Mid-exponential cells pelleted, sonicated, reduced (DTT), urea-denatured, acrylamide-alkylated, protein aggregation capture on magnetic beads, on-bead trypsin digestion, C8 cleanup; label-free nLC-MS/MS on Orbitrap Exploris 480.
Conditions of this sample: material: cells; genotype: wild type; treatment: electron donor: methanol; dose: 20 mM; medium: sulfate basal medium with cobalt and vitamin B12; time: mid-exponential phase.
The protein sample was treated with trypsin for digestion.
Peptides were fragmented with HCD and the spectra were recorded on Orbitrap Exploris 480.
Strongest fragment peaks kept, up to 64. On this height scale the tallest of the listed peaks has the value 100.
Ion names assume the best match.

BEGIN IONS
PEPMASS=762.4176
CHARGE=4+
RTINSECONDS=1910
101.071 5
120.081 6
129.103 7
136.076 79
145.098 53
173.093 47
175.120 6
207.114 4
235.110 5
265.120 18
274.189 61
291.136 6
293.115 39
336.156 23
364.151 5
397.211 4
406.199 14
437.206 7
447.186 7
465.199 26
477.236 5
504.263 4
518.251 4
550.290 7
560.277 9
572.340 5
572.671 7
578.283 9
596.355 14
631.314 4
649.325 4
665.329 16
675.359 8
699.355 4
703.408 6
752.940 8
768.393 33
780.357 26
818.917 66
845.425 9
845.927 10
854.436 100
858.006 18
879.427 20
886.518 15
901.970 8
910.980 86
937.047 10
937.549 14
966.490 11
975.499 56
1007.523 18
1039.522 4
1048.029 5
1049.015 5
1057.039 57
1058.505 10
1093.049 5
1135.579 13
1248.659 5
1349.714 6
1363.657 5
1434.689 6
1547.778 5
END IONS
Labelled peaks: {"y1+": 175.120, "y10++": 596.355, "y12++": 703.408, "y13++": 752.940, "y15++": 858.006, "y15+++": 572.340, "y16++": 886.518, "y17++": 937.047, "a2+": 173.093, "imm Q": 101.071, "imm F": 120.081, "y15+++ isotope": 572.671, "y17++ isotope": 937.549}
Call: AESKPTPQSTFTGPIVVDPITRIEGHLR
Certainty: good
Runners-up: none close
Chemical formula: C135H220N38O42
Precursor mass error: +5.4 ppm
Bonds covered: 7 of 27
Source protein: Periplasmic [NiFe] hydrogenase large subunit (C3Y92_13770, A0A4V0YR16)
Position in protein: 2-29
Neutral mass: 3045.641 Da
Probable second peptide in the scan: TAYELATGETLQKVDFEDVR, charge 3, m/z 762.39; its peaks: y2+ 274.189, b3+ 336.156, b4+ 465.199, b5+ 578.283, b6+ 649.325, y5+ 665.329, y6+ 780.357, y7+ 879.427, y8+ 1007.523, y9+ 1135.579, y10+ 1248.659, y11+ 1349.714